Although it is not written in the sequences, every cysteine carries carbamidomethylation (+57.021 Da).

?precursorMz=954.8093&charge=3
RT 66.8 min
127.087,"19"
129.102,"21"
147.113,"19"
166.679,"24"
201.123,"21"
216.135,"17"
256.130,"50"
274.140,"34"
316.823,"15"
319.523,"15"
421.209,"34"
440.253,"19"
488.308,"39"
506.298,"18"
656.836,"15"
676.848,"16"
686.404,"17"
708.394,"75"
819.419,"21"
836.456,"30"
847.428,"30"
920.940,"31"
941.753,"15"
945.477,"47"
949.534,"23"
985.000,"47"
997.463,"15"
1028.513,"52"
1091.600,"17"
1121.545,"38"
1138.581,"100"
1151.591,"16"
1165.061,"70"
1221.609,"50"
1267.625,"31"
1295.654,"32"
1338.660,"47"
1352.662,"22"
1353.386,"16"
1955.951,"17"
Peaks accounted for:
147.11 y1
488.31 y4
708.39 y6
836.46 y7
949.53 y8
1295.65 y11
1352.66 y12
920.94 y16++
985.00 y17++
1028.51 y18++
1121.55 y19++
1165.06 y20++
1221.61 y21++
274.14 b3
421.21 b4
129.10 y1-H2O
819.42 y7-NH3
256.13 b3-H2O
201.12 internal LS
216.14 internal SK
Matches:
1. SSVFLSWSKPIYDGGCEIQGYIVEK (almost certain, 99%)
Modified residues: only the fixed ones
Molecular formula: C131H196N30O40S
Theoretical neutral mass: 2861.3946 Da
Matched intensity: 59%
Backbone bonds with an ion: 14 of 24
Source protein: Titin (TTN, Q8WZ42)
Measured neutral mass: 2861.406 Da
Order not shown by the fragments: S1-V3, P10-D13, G15-E17, G20-Y21, I22-E24

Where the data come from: The biological material was derived from Homo sapiens. Sample details: clinical group: histologically normal; time: adult; material: heart; extract: SDS-PAGE gel protein fractionation; method: gel fractionation, LTQ Orbitrap Velos; fraction: 01. Protein digestion was performed with trypsin. Fragmentation was carried out by HCD.